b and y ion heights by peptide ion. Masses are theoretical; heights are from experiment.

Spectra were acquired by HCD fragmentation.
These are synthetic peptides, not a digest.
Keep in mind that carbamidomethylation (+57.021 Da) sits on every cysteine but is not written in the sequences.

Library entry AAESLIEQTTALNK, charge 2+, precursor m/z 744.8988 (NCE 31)
143.0815 389 b2
147.1128 516 y1
261.1557 387 y2
272.1241 272 b3
359.1561 218 b4
374.2398 204 y3
445.2769 232 y4
472.2402 276 b5
546.3246 217 y5
585.3243 110 b6
647.3723 267 y6
714.3668 78 b7
775.4308 309 y7
904.4734 999 y8
1017.5575 901 y9
1130.6416 205 y10
1217.6736 232 y11
1346.7162 76 y12

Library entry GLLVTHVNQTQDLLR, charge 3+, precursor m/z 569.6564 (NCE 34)
171.1128 749 b2
175.1190 999 y1
284.1969 319 b3
288.2030 118 y2
401.2871 271 y3
516.3140 267 y4
612.3282 465 y10++
644.3726 329 y5
653.8411 176 b12++
662.8521 344 y11++
710.3832 264 b13++
712.3862 300 y12++
745.4203 284 y6
768.9283 338 y13++
873.4789 173 y7
987.5218 372 y8
1086.5902 275 y9

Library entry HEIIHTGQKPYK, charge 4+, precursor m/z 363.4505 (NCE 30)
147.1128 599 y1
204.1181 554 y3++
247.1421 32 b4++
267.1088 763 b2
310.1761 845 y2
315.6715 418 b5++
320.1750 33 y8+++
360.7056 106 y6++
366.1954 282 b6++
380.1928 818 b3
394.7061 332 b7++
407.2289 999 y3
411.2294 141 y7++
435.5630 108 b11+++
458.7354 236 b8++
479.7589 117 y8++
493.2769 739 b4
535.3239 84 y4
536.3009 29 y9++
630.3358 160 b5
720.4039 57 y6
821.4516 42 y7

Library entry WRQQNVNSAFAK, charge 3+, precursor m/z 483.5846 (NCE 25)
147.1128 49 y1
183.1128 4 y3++
218.1499 71 y2
236.1268 14 b3++
262.1474 13 y5++
300.1561 50 b4++
319.1689 17 y6++
343.1877 68 b2
357.1775 320 b5++
365.2183 109 y3
368.7030 28 y7++
406.7117 145 b6++
425.7245 3 y8++
436.2554 90 y4
463.7332 22 b7++
471.2463 42 b3
507.2492 21 b8++
523.2875 332 y5
542.7678 5 b9++
553.7831 6 y10++
599.3049 158 b4
631.8336 130 y11++
637.3304 999 y6
651.8206 6 b11++
713.3478 411 b5
736.3988 140 y7
812.4162 59 b6
850.4418 52 y8
926.4591 8 b7
1084.5283 6 b9

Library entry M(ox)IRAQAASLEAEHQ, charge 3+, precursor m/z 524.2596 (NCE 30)
147.0764 292 y1
261.1267 17 b2
284.1353 562 y2
308.6654 456 b5++
344.1840 799 b6++
363.6745 102 y6++
379.7025 193 b7++
407.1905 22 y7++
413.1779 193 y3
417.2278 30 b3
423.2185 181 b8++
484.2150 624 y4
488.2650 61 b4
613.2576 999 y5
616.3235 483 b5
644.3217 19 b12++
655.8260 56 y12++
687.3607 832 b6
712.3680 60 y13++
726.3417 328 y6
758.3978 441 b7
813.3737 646 y7
845.4298 456 b8
884.4108 112 y8
955.4479 40 y9
958.5139 70 b9

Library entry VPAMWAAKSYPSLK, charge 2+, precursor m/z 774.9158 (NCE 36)
147.1128 420 y1
197.1284 601 b2
260.1969 164 y2
268.1656 770 b3
347.2289 71 y3
399.2061 207 b4
444.2816 999 y4
585.2853 58 b5
607.3450 287 y5
641.3367 166 y11++
656.3225 56 b6
694.3770 407 y6
725.3816 253 y13++
822.4720 328 y7
893.5091 438 y8
964.5462 672 y9
1150.6255 407 y10
1281.6660 64 y11
1352.7031 65 y12

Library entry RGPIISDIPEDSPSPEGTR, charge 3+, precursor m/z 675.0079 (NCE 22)
175.1190 35 y1
269.1790 18 b5++
280.1454 39 y5++
370.2085 46 b7++
372.1878 185 y7++
415.7038 62 y8++
424.2667 21 b4
426.7505 56 b8++
473.2173 27 y9++
475.2769 50 b9++
537.3508 46 b5
559.2834 75 y5
586.2650 999 y11++
597.3117 44 b11++
640.8277 171 b12++
642.8069 21 y12++
646.3155 56 y6
739.4097 347 b7
743.3682 340 y7
830.4003 103 y8
852.4938 749 b8
945.4272 108 y9
1074.4698 52 y10
1078.5891 24 b10
1171.5226 189 y11
1193.6161 32 b11
1280.6481 83 b12

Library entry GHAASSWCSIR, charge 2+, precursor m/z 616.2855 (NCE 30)
175.1190 128 y1
195.0876 999 b2
266.1248 515 b3
337.1619 190 b4
424.1939 48 b5
448.2082 349 y7++
535.2657 84 y4
587.7747 100 y10++
721.3450 88 y5
808.3770 192 y6
895.4091 367 y7
966.4462 550 y8
1037.4833 841 y9

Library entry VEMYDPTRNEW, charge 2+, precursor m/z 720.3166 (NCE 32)
205.0972 69 y1
229.1183 644 b2
360.1588 94 b3
401.6957 25 y6++
604.2838 28 y4
638.2490 14 b5
705.3315 32 y5
802.3842 999 y6
917.4112 232 y7
992.4506 25 b8
1080.4745 192 y8
1106.4935 13 b9
1211.5150 180 y9
1235.5361 16 b10
1340.5576 26 y10

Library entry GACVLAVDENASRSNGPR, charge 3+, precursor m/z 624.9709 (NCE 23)
129.0659 18 b2
289.0965 209 b3
388.1649 128 b4
422.7228 3 y8++
479.7443 15 y9++
501.2490 97 b5
530.2681 5 y5
544.2656 44 y10++
572.2861 73 b6
601.7791 153 y11++
651.3133 315 y12++
671.3545 27 b7
686.8318 727 y13++
743.3738 999 y14++
792.9081 444 y15++
872.9234 134 y16++